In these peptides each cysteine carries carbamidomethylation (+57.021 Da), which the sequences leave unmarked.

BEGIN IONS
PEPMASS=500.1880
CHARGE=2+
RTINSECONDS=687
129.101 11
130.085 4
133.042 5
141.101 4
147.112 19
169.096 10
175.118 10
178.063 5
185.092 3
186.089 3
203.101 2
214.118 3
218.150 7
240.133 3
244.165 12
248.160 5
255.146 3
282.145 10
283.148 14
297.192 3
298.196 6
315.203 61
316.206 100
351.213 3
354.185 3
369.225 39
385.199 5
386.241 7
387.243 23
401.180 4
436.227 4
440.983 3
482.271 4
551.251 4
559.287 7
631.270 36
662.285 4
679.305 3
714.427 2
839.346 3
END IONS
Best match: CCQDGMTK
Confidence: probable
Chemical formula: C36H62N12O15S3 | Monoisotopic mass: 998.3620 Da | Error: -0.5 ppm | Backbone bonds with an ion: 6 of 7 | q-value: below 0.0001 | Order not shown by the fragments: G5-M6
Assignments: 129.101 (y1-H2O), 130.085 (y1-NH3), 133.042 (a1), 147.112 (y1), 248.160 (y2), 436.227 (y4), 551.251 (y5), 662.285 (y6-NH3), 679.305 (y6), 839.346 (y7)

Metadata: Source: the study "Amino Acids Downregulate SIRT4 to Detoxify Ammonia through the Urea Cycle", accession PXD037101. Sample species: Mus musculus. Sample details: material: liver; extract: carbamyl-lysine peptide immunoenrichment. The proteins were cleaved with trypsin. MS2 spectra: HCD, acquired on Orbitrap Fusion Lumos.